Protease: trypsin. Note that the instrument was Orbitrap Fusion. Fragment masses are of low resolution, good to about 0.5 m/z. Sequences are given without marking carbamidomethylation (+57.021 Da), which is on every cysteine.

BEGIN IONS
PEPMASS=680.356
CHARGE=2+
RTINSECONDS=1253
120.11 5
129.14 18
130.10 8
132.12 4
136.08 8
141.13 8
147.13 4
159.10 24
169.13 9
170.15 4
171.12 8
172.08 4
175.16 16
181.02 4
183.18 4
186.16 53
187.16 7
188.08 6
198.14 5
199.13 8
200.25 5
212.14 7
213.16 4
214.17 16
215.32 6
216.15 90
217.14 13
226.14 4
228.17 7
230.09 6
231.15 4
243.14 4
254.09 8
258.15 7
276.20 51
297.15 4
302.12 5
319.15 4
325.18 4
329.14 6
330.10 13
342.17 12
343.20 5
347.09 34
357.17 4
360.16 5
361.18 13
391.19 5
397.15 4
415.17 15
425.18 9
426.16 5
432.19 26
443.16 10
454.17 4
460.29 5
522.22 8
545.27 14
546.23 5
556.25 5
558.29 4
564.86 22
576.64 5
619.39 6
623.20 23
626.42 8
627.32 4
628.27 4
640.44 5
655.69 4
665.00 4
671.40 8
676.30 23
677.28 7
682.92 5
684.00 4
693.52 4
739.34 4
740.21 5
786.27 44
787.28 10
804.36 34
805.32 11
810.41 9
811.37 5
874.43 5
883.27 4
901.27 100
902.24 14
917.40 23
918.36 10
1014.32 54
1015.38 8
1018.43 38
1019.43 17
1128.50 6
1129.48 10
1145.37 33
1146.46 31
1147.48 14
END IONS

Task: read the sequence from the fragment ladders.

The precursor at m/z 680.356, charge 2+, has a neutral mass of 1358.697 Da.

y series | from C-terminus | start H2O + H+ (19.018):
y1 175.16: +156.14 = R
y(n) 361.18: +186.02 = a gap, perhaps W, or A + D, or E + G, or S + V
y(n) 432.19: +71.01 = A
y(n) 545.27: +113.08 = L/I
y(n) 676.30: +131.03 = M
y(n) 804.36: +128.06 = K/Q
y(n) 917.40: +113.04 = L/I
y(n) 1018.43: +101.03 = T
End of the y ladder to MH+: 341.27 = an unassigned stretch

From the N-terminus, the b series, with one proton (1.007) as its origin:
b2 214.17: +213.16 = a gap, perhaps G + R, or N + V
b3 342.17: +128.00 = K/Q
b4 443.16: +100.99 = T
b5 556.25: +113.09 = L/I

Partial sequence: [gap 213.16](K/Q)TL(K/Q)MLA[gap 186.02]R. Leu and Ile weigh the same, so both are written L.

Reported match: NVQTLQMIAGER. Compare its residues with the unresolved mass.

The gap of 213.16 is NV, calculated 213.111.
The gap of 186.02 is GE, calculated 186.064.
Calculated mass 1358.698 Da; observed 1358.697 Da.

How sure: high
Assignments: [(175.16, "y1"), (186.16, "a2"), (214.17, "b2"), (325.18, "b3-17"), (342.17, "b3"), (361.18, "y3"), (415.17, "a4 or y4-17"), (425.18, "b4-18"), (432.19, "y4"), (443.16, "b4"), (545.27, "y5"), (546.23, "y5 iso1"), (556.25, "b5"), (564.86, "y10-18^2+"), (623.20, "y11^2+"), (671.40, "p-18^2+"), (676.30, "y6"), (677.28, "y6 iso1"), (804.36, "y7"), (805.32, "y7 iso1"), (917.40, "y8"), (918.36, "y8 iso1"), (1018.43, "y9"), (1019.43, "y9 iso1"), (1128.50, "y10-18"), (1129.48, "y10-17")]